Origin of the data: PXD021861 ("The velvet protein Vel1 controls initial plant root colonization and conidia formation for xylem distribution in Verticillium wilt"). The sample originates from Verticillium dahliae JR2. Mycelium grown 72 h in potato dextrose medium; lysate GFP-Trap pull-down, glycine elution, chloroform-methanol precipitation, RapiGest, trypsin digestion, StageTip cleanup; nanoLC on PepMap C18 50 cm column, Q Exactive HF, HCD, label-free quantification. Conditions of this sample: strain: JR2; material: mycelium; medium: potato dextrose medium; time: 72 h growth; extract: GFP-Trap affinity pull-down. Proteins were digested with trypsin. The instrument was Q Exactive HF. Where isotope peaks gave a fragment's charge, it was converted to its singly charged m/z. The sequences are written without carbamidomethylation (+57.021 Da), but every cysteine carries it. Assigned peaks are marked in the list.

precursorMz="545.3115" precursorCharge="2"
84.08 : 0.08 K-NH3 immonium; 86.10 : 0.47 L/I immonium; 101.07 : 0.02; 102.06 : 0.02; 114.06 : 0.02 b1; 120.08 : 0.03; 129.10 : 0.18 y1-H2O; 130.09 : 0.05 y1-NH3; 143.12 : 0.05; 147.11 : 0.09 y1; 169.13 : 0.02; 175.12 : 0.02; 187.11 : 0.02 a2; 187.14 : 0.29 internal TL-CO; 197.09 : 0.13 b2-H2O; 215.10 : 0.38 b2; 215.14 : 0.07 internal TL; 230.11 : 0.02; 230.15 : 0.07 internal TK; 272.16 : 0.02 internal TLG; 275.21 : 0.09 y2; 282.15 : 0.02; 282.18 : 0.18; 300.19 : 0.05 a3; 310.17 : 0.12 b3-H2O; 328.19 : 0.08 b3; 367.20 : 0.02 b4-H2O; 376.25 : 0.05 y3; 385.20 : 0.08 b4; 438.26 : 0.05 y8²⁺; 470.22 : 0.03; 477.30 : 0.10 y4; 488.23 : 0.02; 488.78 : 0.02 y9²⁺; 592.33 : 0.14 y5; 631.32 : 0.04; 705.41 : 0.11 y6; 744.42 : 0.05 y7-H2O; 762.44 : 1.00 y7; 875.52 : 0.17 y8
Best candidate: [Acetyl]-ATLGLDTTKK (0.99)
Calculated mass: 1088.6077 Da; Precursor mass error: +0.6 ppm; Explained intensity: 90%; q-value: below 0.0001; Observed mass: 1088.608 Da